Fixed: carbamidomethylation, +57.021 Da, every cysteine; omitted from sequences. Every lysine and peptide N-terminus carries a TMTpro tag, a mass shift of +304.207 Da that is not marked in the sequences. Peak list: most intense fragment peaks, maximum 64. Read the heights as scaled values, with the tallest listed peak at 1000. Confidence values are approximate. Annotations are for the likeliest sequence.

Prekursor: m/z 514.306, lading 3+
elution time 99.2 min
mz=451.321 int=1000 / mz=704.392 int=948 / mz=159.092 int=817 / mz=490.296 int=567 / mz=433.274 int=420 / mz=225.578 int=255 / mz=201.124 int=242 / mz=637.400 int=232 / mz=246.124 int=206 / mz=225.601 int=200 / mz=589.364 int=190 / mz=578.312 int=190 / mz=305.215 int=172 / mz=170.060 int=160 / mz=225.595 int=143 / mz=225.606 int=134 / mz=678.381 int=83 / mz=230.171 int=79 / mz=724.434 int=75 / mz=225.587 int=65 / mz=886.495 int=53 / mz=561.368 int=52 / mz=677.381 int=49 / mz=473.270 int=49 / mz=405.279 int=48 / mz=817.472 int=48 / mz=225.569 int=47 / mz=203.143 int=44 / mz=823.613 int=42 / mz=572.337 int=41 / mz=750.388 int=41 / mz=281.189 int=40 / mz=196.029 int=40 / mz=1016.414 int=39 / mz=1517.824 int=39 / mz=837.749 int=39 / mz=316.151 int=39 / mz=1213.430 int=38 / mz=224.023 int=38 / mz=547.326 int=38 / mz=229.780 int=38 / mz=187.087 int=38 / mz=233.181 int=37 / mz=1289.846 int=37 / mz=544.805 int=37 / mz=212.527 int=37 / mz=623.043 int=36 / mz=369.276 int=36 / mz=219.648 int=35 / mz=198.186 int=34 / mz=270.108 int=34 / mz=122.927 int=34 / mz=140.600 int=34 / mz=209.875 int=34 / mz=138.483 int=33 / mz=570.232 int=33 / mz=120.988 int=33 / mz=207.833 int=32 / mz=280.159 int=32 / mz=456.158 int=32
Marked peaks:
imm(W)	159.09
internal LS	201.12
tag ion	305.22
internal DLS	316.15
a1	405.28
b1	433.27
y1	451.32
b2-NH3	473.27
b2	490.30
a3	561.37
b3-NH3	572.34
b3	589.36
y2	637.40
b4	704.39
y3	724.43
b5	817.47
b6-H2O	886.50
Peptide call: QGVDLSWK, very high
PTMs: only the fixed ones | Calculated mass: 1539.8906 Da | Bond coverage: 7 of 7 | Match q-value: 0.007 | Protein: GPI inositol-deacylase (Pgap1, Q765A7) | Protein positions: 409-416 | Organism: Rattus norvegicus | Precursor neutral mass: 1539.896 Da | Order taken from the database: none

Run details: Origin (species): Rattus norvegicus. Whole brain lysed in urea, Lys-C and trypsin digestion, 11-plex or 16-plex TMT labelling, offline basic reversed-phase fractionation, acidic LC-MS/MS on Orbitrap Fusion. The sample: material: whole brain. Protease used: trypsin. Acquisition: HCD on Orbitrap Fusion.